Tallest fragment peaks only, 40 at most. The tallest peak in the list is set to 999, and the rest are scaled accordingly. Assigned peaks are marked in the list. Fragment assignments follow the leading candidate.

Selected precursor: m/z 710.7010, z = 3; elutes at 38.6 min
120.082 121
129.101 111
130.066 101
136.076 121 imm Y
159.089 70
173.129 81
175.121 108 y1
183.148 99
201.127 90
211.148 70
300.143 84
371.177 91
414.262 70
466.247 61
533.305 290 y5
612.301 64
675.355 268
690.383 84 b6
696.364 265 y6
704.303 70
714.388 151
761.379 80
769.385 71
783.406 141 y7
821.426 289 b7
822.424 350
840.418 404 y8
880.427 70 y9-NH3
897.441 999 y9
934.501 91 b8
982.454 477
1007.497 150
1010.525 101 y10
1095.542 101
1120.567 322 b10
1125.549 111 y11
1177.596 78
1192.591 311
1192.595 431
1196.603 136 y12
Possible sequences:
* YKDGILMIADLGGSYGSTLR 99%
Modifications: none
Monoisotopic mass: 2129.0827 Da
Precursor mass error: -0.7 ppm
Share of listed intensity explained: 49%
Cleavages seen: 11 of 19
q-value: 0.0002
From protein: Proteasome subunit beta (E5676_scaffold84G00450, A0A5D3CQV9)
Position in protein: 38-57
Order taken from the database: Y1-L6, G16-L19

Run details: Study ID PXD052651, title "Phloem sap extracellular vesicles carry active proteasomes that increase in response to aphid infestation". Biological source: Cucumis melo var. momordica. Sample conditions: material: phloem sap extracellular vesicles. Digestion enzyme: trypsin. Mass spectrometer: TripleTOF 5600.